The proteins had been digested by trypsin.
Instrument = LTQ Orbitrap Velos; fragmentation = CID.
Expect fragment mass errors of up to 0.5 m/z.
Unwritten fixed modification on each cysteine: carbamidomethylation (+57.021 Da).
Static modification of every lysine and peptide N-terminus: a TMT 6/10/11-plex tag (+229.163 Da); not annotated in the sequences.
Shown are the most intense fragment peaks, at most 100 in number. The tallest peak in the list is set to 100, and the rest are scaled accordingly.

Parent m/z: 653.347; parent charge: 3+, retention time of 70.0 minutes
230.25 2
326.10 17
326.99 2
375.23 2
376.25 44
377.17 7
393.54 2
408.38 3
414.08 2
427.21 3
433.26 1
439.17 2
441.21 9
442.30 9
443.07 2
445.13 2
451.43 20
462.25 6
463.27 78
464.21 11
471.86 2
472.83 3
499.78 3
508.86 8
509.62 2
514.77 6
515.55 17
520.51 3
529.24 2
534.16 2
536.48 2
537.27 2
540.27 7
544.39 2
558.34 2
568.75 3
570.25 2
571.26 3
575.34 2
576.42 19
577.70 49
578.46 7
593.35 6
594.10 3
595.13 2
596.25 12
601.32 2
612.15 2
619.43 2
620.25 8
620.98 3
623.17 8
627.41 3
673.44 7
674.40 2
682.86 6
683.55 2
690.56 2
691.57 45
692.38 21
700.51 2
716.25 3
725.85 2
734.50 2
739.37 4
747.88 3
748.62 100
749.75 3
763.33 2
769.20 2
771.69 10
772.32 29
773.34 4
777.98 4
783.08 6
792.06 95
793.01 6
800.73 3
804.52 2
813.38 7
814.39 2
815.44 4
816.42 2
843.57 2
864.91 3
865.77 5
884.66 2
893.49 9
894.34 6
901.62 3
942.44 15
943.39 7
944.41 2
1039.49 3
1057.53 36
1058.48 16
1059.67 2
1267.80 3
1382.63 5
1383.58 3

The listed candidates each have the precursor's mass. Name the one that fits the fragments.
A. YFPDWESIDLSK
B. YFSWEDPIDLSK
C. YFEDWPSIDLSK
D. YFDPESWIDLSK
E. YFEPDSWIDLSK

Option B: YFSWEDPIDLSK. Matched b and y fragment ions: 10 for A, 17 for B, 10 for C, 10 for D and 10 for E.

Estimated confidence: 0.99
Assigned peaks: 376.25 -> y_1+ | 377.17 -> y_1+ isotope | 442.30 -> y_6-H2O++ | 451.43 -> y_6++ | 463.27 -> y_2+ | 464.21 -> y_2+ isotope | 508.86 -> y_7++ | 529.24 -> b_6++ | 540.27 -> b_2+ | 576.42 -> y_3+ | 577.70 -> b_7++ | 627.41 -> b_3+ | 673.44 -> y_4-H2O+ | 682.86 -> b_9-H2O++ | 691.57 -> y_4+ | 692.38 -> y_4+ isotope | 748.62 -> b_10++ | 792.06 -> b_11++ | 804.52 -> y_5+ | 813.38 -> b_4+ | 814.39 -> b_4+ isotope | 901.62 -> y_6+ | 942.44 -> b_5+ | 943.39 -> b_5+ isotope | 1039.49 -> b_6-H2O+ | 1057.53 -> b_6+ | 1058.48 -> b_6+ isotope | 1382.63 -> b_9+ | 1383.58 -> b_9+ isotope